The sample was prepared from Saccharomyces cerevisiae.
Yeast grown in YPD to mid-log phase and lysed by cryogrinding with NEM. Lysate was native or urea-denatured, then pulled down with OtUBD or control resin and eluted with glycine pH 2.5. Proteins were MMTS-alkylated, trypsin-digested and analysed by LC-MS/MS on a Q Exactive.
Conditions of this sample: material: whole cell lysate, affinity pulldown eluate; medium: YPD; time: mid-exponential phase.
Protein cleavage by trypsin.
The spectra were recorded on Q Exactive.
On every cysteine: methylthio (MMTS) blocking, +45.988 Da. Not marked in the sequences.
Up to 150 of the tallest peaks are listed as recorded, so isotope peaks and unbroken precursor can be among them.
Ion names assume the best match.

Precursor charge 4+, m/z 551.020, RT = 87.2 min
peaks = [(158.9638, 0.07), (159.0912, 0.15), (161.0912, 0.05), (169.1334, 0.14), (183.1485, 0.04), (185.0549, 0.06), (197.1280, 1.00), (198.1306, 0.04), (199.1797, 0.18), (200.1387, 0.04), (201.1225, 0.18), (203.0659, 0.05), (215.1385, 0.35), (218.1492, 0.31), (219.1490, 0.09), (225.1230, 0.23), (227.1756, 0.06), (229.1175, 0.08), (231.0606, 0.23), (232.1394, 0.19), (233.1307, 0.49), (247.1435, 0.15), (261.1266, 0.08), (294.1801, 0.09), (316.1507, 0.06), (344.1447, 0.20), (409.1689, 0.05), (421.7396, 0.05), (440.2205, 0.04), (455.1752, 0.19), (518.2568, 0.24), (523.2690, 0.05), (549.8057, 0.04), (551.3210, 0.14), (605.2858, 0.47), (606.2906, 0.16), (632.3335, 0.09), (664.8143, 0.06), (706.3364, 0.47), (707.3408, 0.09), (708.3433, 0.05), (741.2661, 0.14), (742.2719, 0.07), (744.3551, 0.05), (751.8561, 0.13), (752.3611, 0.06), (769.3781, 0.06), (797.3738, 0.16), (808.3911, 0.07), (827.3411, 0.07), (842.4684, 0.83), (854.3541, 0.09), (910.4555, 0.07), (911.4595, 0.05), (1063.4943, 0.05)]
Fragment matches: y2 218.1492, y5 518.2568, y6 605.2858, y7 706.3364, y10 1063.4943, y12²⁺ 664.8143, y14²⁺ 751.8561, y15²⁺ 808.3911, y2-H2O 200.1387, y2-NH3 201.1225, b2-H2O 225.1230, b4-H2O 455.1752, a2 215.1385, internal IDD 344.1447, internal SSHK 440.2205, y6 iso1 606.2906, y7 iso1 707.3408, y7 iso2 708.3433, y14²⁺ iso1 752.3611
Top hit: EIDDLLSSHKDEITSGNEAK
Confidence in the match: fairly high
Modifications: none
Bonds covered: 8 of 19
Protein match: Signal recognition particle receptor subunit alpha homolog (SRP101, P32916)
Location: 265-284
Taxon: Saccharomyces cerevisiae
Residues whose order the peaks leave open: E1-L5, H9-K10, D11-I13, G16-E18, A19-K20